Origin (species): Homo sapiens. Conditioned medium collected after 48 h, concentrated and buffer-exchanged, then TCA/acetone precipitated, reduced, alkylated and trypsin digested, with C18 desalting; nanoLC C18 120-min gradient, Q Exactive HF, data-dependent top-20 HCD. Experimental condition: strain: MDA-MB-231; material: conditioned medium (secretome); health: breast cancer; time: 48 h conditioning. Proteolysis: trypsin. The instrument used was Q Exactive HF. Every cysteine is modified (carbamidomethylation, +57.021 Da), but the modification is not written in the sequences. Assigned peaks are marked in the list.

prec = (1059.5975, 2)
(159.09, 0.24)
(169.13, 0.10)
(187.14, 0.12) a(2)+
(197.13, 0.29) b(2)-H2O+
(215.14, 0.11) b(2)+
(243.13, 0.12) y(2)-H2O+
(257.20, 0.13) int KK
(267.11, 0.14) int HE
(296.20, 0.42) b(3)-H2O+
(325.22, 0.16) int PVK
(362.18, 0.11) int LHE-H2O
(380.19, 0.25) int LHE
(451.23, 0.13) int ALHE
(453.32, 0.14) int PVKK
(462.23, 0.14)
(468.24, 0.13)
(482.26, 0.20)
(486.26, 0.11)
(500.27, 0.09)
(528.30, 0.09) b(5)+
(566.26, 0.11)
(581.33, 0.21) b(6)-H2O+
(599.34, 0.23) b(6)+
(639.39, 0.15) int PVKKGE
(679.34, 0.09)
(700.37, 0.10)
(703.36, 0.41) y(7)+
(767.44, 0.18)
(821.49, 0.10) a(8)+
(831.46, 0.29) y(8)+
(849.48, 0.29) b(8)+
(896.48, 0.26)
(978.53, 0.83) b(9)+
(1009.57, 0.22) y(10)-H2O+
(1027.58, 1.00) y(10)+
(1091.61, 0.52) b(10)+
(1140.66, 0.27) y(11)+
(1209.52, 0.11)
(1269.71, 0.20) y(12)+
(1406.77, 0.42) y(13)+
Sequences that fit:
1. ITVVDALHEIPVKKGEGAEL | probable
Monoisotopic mass: 2117.1732 Da
Precursor mass error: +3.4 ppm
From protein: Insulin-like growth factor-binding protein 7 (IGFBP7, Q16270)
Residues whose order the peaks leave open: I1-T2, V3-D5, P11-V12, K14-L20